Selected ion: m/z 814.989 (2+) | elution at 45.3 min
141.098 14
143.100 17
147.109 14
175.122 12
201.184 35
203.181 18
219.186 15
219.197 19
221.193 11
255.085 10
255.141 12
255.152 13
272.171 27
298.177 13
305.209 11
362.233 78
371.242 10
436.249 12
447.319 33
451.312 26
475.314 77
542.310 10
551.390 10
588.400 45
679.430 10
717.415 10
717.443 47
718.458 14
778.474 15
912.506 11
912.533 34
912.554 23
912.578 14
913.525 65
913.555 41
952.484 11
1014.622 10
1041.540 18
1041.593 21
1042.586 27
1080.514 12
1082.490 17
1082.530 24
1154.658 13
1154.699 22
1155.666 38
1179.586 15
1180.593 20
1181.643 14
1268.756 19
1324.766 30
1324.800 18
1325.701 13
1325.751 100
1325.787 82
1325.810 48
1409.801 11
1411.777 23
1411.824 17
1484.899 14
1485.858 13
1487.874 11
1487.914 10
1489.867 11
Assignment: [iTRAQ8plex]-GLIEPISMIVPR (confidence 99%)
Modified residues: an iTRAQ 8-plex tag on the N-terminus | Matched intensity: 28% | Organism: Felis catus
Peak assignments: y1 (175.122); y2-NH3 (255.141); y2 (272.171); internal-PIS (298.177); intact tag (305.209); b1 (362.233); y3 (371.242); a2 (447.319); b2 (475.314); b3 (588.400); b4 (717.443); y8 (912.533); b7 (1014.622); y10 (1154.658)

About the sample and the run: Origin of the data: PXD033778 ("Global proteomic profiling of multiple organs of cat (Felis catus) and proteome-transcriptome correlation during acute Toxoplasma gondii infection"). The sample under study is from Felis catus. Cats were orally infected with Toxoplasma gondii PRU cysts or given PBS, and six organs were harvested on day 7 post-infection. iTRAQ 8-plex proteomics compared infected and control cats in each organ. Protease for the digest: trypsin. Which instrument? TripleTOF 5600.